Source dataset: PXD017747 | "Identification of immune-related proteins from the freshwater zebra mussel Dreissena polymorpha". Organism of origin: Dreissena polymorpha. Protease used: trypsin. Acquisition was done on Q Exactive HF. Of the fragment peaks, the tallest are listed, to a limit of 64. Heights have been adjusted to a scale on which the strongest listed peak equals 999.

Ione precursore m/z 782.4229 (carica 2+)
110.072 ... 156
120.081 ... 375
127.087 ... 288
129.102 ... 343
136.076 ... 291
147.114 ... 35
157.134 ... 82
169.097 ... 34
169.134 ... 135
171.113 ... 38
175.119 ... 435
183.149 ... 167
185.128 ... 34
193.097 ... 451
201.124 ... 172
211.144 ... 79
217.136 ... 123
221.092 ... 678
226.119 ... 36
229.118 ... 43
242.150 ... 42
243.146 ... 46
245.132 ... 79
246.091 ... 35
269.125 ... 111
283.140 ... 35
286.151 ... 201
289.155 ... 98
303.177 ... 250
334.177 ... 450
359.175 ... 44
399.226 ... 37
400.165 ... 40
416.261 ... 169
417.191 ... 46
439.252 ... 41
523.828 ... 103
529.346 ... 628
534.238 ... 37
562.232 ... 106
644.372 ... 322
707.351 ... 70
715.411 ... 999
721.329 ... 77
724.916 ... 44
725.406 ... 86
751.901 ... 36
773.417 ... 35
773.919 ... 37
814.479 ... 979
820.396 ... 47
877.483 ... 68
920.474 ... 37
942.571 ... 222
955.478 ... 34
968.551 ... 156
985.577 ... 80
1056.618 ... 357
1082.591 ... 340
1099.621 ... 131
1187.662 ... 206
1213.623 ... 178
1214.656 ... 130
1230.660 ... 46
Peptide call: GYLMNK[+43.0058]VADLIQR
Estimated confidence: 0.90
Other possibilities: -
Modified residues: carbamylation on K6
Calculated mass: 1562.8239 Da
Explained intensity: 66%
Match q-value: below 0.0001
From protein: aldehyde dehydrogenase (NAD(+)) (DPMN_103504, A0A9D4HA63)
Position in protein: 105-117
Species: Dreissena polymorpha
Neutral mass: 1562.831 Da
Residues the ladder does not order: G1-Y2
Fragment assignments: 136.08 [imm Y], 171.11 [internal VA], 175.12 [y1], 193.10 [a2], 201.12 [internal DL-CO], 217.14 [internal LM-CO], 221.09 [b2], 229.12 [internal DL], 242.15 [internal IQ], 245.13 [internal LM], 246.09 [internal MN], 286.15 [y2-NH3], 303.18 [y2], 334.18 [b3], 359.18 [internal LMN], 399.23 [y7-NH3^2], 416.26 [y3], 417.19 [internal MNK[+43.0058]], 529.35 [y4], 562.23 [b5-NH3], 644.37 [y5], 715.41 [y6], 773.42 [precursor-H2O^2], 773.92 [precursor-H2O^2 iso1], 814.48 [y7], 920.47 [b8], 968.55 [y8-NH3], 985.58 [y8], 1082.59 [y9-NH3], 1099.62 [y9], 1230.66 [y10]